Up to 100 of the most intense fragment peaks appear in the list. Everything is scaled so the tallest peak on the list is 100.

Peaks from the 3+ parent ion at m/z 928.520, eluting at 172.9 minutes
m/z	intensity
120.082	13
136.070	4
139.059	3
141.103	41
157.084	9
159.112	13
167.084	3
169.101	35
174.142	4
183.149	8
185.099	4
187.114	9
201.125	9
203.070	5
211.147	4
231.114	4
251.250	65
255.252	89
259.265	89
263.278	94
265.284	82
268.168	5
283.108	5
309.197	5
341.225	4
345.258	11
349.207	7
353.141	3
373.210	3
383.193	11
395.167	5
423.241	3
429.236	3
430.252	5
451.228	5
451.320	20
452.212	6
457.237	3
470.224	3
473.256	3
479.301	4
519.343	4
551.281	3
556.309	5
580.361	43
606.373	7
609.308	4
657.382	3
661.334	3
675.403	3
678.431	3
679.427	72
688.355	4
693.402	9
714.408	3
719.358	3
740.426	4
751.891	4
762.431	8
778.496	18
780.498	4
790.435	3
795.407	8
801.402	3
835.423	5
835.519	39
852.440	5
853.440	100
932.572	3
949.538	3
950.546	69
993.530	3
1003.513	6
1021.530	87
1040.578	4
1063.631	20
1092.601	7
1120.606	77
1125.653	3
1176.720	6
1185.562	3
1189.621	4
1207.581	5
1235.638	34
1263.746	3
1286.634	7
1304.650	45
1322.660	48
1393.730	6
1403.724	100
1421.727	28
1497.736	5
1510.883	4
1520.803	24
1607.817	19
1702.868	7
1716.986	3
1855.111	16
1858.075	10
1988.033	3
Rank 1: [TMTpro]-TLSSC[Carbamidomethyl]PAVDSVVSLLDGVVEK[TMTpro] (prob. 99%)
Formula: C109[13C]14H209N25[15N]4O40S | Calculated monoisotopic mass: 2782.5283 Da | Matched intensity: 55% | Backbone bonds with an ion: 19 of 20 | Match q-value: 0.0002 | From protein: E3 ubiquitin-protein transferase MAEA (Maea, A0A8C2LAA9) | Location: 57-77 | Organism: Cricetulus griseus | Measured neutral mass: 2782.538 Da | Order not shown by the fragments: P6-A7
Annotation: 451.320 is y1+ | 580.361 is y2+ | 679.427 is y3+ | 778.496 is y4+ | 835.519 is y5+ | 950.546 is y6+ | 1063.631 is y7+ | 1176.720 is y8+ | 1263.746 is y9+ | 1189.621 is y20++ | 519.343 is b2+ | 606.373 is b3+ | 693.402 is b4+ | 853.440 is b5+ | 1021.530 is b7+ | 1120.606 is b8+ | 1235.638 is b9+ | 1322.660 is b10+ | 1421.727 is b11+ | 1520.803 is b12+ | 1607.817 is b13+ | 675.403 is b4-H2O+ | 835.423 is b5-H2O+ | 1003.513 is b7-H2O+ | 1304.650 is b10-H2O+ | 1403.724 is b11-H2O+ | 1702.868 is b14-H2O+ | 1988.033 is b17-H2O+ | 993.530 is a7+ | 1092.601 is a8+ | 1393.730 is a11+ | 201.125 is internal LS | 373.210 is internal SVVS | 383.193 is internal PAVD | 429.236 is internal SLLD | 470.224 is internal PAVDS

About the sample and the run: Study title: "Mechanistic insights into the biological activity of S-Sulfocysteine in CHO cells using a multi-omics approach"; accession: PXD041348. Origin (species): Cricetulus griseus. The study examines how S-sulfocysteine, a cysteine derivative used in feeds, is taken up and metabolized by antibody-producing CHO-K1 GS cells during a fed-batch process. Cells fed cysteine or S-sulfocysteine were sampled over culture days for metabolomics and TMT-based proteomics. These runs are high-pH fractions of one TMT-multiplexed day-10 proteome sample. Conditions of this sample: run type: fraction series; strain: CHO-K1 GS; material: cells; extract: tryptic peptides, high pH reversed-phase fraction; fraction: fraction 3. Digestion: trypsin. Data acquired on timsTOF Pro.